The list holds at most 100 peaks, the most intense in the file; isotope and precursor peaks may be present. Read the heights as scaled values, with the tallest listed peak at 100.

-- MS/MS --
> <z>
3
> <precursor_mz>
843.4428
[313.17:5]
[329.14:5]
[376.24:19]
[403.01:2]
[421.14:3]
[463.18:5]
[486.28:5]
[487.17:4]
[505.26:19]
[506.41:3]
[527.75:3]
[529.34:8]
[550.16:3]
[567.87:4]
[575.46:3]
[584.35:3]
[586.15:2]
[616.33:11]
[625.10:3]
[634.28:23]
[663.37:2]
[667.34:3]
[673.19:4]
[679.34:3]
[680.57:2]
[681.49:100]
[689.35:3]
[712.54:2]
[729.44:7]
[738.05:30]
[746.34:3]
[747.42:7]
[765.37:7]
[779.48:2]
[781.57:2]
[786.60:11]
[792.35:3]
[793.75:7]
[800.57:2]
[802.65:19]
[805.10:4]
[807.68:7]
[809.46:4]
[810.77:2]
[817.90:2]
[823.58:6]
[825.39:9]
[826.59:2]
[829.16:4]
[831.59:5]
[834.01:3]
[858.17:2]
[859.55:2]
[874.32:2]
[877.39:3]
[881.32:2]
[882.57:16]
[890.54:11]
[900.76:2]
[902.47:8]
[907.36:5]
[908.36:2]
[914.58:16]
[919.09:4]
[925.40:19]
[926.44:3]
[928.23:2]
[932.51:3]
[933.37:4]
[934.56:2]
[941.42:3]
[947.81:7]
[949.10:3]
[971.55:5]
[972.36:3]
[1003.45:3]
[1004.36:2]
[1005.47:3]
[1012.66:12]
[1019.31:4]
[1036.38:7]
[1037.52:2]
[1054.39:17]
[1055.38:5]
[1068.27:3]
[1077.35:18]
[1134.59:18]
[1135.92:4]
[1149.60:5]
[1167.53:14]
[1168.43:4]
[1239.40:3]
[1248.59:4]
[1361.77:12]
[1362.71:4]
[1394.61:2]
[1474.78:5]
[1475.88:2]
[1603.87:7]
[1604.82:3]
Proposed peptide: [TMT6plex]-VTVGSLQGYNILEC[Carbamidomethyl]MEEK[TMT6plex] 99%
Mods: a TMT 6/10/11-plex tag on the N-terminus, carbamidomethylation on C14 and a TMT 6/10/11-plex tag on K18 | Formula: C104[13C]8H184N24[15N]2O35S2 | Monoisotopic mass: 2527.3068 Da | Precursor mass error: -0.1 ppm | Intensity explained: 63% | Protein match: ATPase family gene 2 protein (AFG2, P32794) | Protein positions: 129-146 | Precursor neutral mass: 2527.307 Da
What each peak is: 329.14 [b1]; 376.24 [y1]; 505.26 [y2]; 506.41 [y2 isotope]; 529.34 [b3]; 634.28 [y3]; 681.49 [b11++]; 738.05 [b12++]; 765.37 [y4]; 779.48 [y10++]; 786.60 [b6]; 802.65 [b13++]; 882.57 [b14++]; 907.36 [y5-H2O]; 914.58 [b7]; 925.40 [y5]; 926.44 [y5 isotope]; 971.55 [b8]; 972.36 [b8 isotope]; 1012.66 [b16++]; 1054.39 [y6]; 1055.38 [y6 isotope]; 1077.35 [b17++]; 1134.59 [b9]; 1167.53 [y7]; 1168.43 [y7 isotope]; 1248.59 [b10]; 1361.77 [b11]; 1362.71 [b11 isotope]; 1394.61 [y9]; 1474.78 [b12]; 1475.88 [b12 isotope]; 1603.87 [b13]; 1604.82 [b13 isotope]

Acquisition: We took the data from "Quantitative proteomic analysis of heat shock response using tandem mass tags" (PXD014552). Sample origin: Saccharomyces cerevisiae. The fragment scans are low resolution (about ±0.5 m/z).